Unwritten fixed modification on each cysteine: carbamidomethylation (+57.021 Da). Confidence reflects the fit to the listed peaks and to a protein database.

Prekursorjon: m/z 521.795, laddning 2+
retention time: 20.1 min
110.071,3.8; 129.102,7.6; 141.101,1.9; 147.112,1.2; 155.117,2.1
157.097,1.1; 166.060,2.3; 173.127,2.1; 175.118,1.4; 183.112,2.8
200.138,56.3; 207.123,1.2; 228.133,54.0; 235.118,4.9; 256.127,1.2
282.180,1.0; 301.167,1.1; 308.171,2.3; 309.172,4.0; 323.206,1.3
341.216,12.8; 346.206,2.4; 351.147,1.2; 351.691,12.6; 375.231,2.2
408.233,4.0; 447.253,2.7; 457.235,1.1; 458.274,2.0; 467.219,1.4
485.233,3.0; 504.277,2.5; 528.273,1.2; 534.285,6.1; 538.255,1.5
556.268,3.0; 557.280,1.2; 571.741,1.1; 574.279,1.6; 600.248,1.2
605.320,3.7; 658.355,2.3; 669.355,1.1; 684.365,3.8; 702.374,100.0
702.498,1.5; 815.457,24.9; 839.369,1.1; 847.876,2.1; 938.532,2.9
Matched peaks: 147.112 [y1], 346.206 [y4], 447.253 [y5], 534.285 [y6], 605.320 [y7], 702.374 [y8], 351.691 [y8^2], 815.457 [y9], 408.233 [y9^2], 228.133 [b2], 341.216 [b3], 129.102 [y1-18], 684.365 [y8-18], 323.206 [b3-18], 200.138 [a2], 256.127 [int PAS], 282.180 [int IPA], 485.233 [int PASTGA]
Potential peptides:
- NIIPASTGAAK - confident
Modified residues: none
Theoretical neutral mass: 1041.5819 Da
Order taken from the database: N1-I2, G8-A10

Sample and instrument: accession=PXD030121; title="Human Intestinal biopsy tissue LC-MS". The analysed material came from Homo sapiens. Proteomic analysis of colon biopsy tissue from ulcerative colitis patients, comparing responders and non-responders to infliximab, and severe versus mild disease without infliximab history. The aim is to identify candidate drug targets and predictors of non-response to infliximab. The sample: material: colon biopsy tissue; clinical group: severe ulcerative colitis; treatment: none (no infliximab history). Digested with trypsin. The instrument in this experiment was Orbitrap Exploris 480; ions were fragmented by HCD.